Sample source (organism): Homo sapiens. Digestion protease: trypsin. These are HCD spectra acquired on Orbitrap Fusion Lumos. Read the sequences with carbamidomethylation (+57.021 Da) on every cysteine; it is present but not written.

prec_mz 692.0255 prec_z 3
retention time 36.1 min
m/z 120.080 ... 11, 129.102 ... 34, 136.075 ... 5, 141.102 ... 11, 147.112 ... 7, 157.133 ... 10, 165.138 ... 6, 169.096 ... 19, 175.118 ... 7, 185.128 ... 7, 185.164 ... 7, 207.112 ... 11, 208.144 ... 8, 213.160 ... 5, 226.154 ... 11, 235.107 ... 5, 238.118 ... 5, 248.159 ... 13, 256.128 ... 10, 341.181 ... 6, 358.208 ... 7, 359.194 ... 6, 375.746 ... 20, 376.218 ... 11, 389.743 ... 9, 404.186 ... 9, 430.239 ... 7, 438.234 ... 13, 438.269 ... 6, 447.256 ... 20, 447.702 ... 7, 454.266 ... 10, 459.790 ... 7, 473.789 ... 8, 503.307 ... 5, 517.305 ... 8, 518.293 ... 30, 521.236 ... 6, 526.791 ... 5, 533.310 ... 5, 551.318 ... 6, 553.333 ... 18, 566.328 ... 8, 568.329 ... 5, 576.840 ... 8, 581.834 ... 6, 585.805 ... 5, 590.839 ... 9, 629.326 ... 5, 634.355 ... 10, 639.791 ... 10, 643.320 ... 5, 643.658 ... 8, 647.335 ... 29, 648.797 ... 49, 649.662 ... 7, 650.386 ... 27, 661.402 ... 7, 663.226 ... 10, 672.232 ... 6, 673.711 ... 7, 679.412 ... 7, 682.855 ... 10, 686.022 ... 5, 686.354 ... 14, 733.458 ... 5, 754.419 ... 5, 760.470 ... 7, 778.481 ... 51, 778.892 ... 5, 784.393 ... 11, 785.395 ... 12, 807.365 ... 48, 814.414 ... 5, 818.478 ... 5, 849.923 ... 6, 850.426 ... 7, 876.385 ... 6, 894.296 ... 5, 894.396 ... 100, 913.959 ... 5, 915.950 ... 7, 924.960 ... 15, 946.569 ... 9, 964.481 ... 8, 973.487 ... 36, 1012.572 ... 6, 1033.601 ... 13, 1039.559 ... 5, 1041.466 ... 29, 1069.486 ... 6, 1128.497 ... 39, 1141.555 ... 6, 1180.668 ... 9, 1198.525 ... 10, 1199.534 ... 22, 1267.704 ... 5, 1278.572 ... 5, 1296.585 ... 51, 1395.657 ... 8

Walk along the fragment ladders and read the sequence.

The 3+ precursor ion, m/z 692.0255, has neutral mass 2073.055 Da.

y ladder as read from the C-terminus, with water plus a proton (19.018) as the base:
y1 147.112: +128.094 = K
y2 248.159: +101.047 = T
y3 376.218: +128.059 = Q
y4 447.256: +71.038 = A
y5 518.293: +71.037 = A
y6 647.335: +129.042 = E
y7 807.365: +160.030 = C(+57.02)
y8 894.396: +87.031 = S
y9 1041.466: +147.070 = F
y10 1128.497: +87.031 = S
y11 1199.534: +71.037 = A
y12 1296.585: +97.051 = P
y13 1395.657: +99.072 = V
Whole peptide (MH+) minus the last y ion: 678.40 = a gap of unknown composition

b ions read from the N-terminal end; the starting point is a proton (1.007):
b2 226.154: +225.147 = a gap that may be K + P (this step gives no order)
b4 438.234: +212.080 = a gap that may be D + P (this step gives no order)
b5 566.328: +128.094 = K
b6 679.412: +113.084 = L/I
b7 778.481: +99.069 = V
b9 946.569: +168.088 = a gap that may be A + P (this step gives no order)
b10 1033.601: +87.032 = S
b11 1180.668: +147.067 = F
b12 1267.704: +87.036 = S

Putting the steps together: <gap 225.147><gap 212.080>KLVPASFSCEAAQTK. This is not a full sequence. L stands for leucine or isoleucine, which have the same mass.

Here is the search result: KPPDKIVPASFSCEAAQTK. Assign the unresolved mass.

Gap 225.147 -> KP (225.148)
Gap 212.080 -> PD (212.080)
Peptide mass: 2073.056 Da (calculated).

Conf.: confident, 99%
Explained peaks: 147.112 (y1 +K) | 248.159 (y2 +T) | 376.218 (y3 +Q) | 447.256 (y4 +A) | 518.293 (y5 +A) | 647.335 (y6 +E) | 807.365 (y7 +C) | 404.186 (y7^2+) | 894.396 (y8 +S) | 447.702 (y8^2+) | 1041.466 (y9 +F) | 521.236 (y9^2+) | 1128.497 (y10 +S) | 1199.534 (y11 +A) | 1296.585 (y12 +P) | 648.797 (y12^2+) | 1395.657 (y13 +V) | 924.960 (y17^2+) | 973.487 (y18^2+ +P) | 226.154 (b2 +KP) | 438.234 (b4 +PD) | 566.328 (b5 +K) | 679.412 (b6 +I) | 778.481 (b7 +V) | 389.743 (b7^2+) | 438.269 (b8^2+ +P) | 946.569 (b9 +A) | 473.789 (b9^2+) | 1033.601 (b10 +S) | 517.305 (b10^2+) | 1180.668 (b11 +F) | 590.839 (b11^2+) | 1267.704 (b12 +S) | 634.355 (b12^2+) | 778.892 (b14^2+ +CE) | 814.414 (b15^2+ +A) | 849.923 (b16^2+ +A) | 913.959 (b17^2+ +Q) | 964.481 (b18^2+ +T) | 129.102 (y1-H2O) | 358.208 (y3-H2O) | 359.194 (y3-NH3) | 629.326 (y6-H2O) | 876.385 (y8-H2O) | 1278.572 (y12-H2O) | 639.791 (y12-H2O^2+) | 915.950 (y17-H2O^2+) | 208.144 (b2-H2O) | 661.402 (b6-H2O) | 760.470 (b7-H2O) | 581.834 (b11-H2O^2+) | 686.022 (precursor-H2O^3+) | 686.354 (precursor-NH3^3+) | 141.102 (internal PA-CO) | 169.096 (internal PA) | 185.164 (internal IV-CO) | 207.112 (internal SF-CO) | 213.160 (internal IV) | 235.107 (internal SF) | 238.118 (internal PAS-H2O) | 256.128 (internal PAS) | 341.181 (internal PDK) | 454.266 (internal PDKI) | 551.318 (internal PPDKI) | 553.333 (internal PDKIV) | 650.386 (internal PPDKIV) | 120.080 (immonium F) | 850.426 (b16^2+ isotope)